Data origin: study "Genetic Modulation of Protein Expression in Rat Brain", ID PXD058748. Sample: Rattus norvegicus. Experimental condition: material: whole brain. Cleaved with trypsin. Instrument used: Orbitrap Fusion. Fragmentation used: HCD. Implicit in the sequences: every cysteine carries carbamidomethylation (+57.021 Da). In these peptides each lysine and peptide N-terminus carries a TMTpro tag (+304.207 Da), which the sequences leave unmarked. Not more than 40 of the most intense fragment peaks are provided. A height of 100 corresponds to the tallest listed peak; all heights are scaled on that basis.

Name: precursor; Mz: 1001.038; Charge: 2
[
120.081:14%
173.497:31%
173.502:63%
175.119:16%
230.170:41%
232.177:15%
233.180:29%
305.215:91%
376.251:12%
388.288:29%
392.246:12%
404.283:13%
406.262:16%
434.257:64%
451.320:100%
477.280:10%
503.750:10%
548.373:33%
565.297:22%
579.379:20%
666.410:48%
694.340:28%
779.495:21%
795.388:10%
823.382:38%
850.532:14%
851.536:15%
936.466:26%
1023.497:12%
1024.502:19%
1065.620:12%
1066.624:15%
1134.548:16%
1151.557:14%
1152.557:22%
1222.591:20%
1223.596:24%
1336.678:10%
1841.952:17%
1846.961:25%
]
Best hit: EMEELSQALSQK
Match probability: 90%
Other possibilities: nothing close
Modifications: only the fixed ones
Chemical formula: C73[13C]14H147N17[15N]4O29S
Matched intensity: 58%
Bonds covered: 11 of 11
Interpreted peaks: intact tag (305.215), a1 (406.262), b1 (434.257), y1 (451.320), b2 (565.297), y2 (579.379), y3 (666.410), b3 (694.340), y4 (779.495), a4 (795.388), b4 (823.382), y5 (850.532), y5+i (851.536), b5 (936.466), b6 (1023.497), y7 (1065.620), y7+i (1066.624), b7 (1151.557), b8 (1222.591), b8+i (1223.596)